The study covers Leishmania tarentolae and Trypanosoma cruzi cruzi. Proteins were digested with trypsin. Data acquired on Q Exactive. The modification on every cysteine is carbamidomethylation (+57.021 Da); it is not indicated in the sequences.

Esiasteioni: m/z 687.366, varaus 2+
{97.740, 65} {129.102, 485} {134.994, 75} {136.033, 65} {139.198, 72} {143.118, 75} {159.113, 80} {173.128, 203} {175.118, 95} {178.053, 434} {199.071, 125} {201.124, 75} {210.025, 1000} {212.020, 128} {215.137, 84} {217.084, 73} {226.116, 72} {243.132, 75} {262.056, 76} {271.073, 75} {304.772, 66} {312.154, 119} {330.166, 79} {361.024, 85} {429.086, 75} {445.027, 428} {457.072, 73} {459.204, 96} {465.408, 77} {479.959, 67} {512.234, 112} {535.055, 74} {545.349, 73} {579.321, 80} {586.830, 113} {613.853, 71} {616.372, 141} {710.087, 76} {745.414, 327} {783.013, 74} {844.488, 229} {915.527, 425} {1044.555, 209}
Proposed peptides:
1. ESLEAVEAEKLR - 0.99
Molecular formula: C58H100N16O22
Theoretical neutral mass: 1372.7198 Da
Cleavages seen: 8 of 11
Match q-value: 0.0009
Neutral mass: 1372.717 Da
Explained peaks:
175.118: y(1)
199.071: b(2)-18
217.084: b(2)
312.154: b(3)-18
330.166: b(3)
459.204: b(4)
512.234: b(5)-18
545.349: y(4)
579.321: y(10)^2+
616.372: y(5)
745.414: y(6)
844.488: y(7)
915.527: y(8)
1044.555: y(9)